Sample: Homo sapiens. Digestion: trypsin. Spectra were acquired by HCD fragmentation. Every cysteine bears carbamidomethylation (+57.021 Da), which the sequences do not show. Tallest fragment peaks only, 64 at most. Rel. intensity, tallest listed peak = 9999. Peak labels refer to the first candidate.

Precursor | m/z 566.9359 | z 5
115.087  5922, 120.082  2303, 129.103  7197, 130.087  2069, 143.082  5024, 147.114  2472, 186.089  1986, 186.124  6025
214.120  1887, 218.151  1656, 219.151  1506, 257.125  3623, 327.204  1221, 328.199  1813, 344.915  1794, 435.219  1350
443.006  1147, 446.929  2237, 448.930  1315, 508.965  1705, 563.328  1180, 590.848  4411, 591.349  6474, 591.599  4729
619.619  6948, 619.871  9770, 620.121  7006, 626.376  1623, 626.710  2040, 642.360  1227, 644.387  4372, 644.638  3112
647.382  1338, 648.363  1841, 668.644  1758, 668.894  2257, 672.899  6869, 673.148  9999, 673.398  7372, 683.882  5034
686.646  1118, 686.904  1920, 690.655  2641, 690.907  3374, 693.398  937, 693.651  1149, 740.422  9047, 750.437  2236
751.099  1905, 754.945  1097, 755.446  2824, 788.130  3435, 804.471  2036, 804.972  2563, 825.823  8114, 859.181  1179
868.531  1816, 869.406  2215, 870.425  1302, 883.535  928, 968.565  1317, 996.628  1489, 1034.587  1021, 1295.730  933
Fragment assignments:
115.087	a2
120.082	immonium F
129.103	y1-H2O
130.087	y1-NH3
143.082	b2
147.114	y1
218.151	y2
257.125	b3
327.204	internal NVL
563.328	p-H2O⁵⁺
590.848	y11²⁺
626.376	y18³⁺
626.710	y18³⁺ M+1
648.363	y12²⁺
683.882	y13²⁺
740.422	y14²⁺
750.437	y21³⁺
788.130	y22³⁺
804.471	y15²⁺
804.972	y15²⁺ M+1
825.823	y23³⁺
1295.730	y12
Proposed peptide: AANVLITRDGVLKLADFGLARAFSLAK - 99%
Calculated mass: 2829.6229 Da
Precursor mass error: +7.1 ppm
Share of listed intensity explained: 38%
Bond coverage: 13 of 26
Source protein: Cyclin-dependent kinase 9 (CDK9, P50750)
Residues: 152-178
Protein's organism: Homo sapiens
Observed mass: 2829.643 Da
Residues whose order the peaks leave open: T7-D9, G10-L12, F17-L25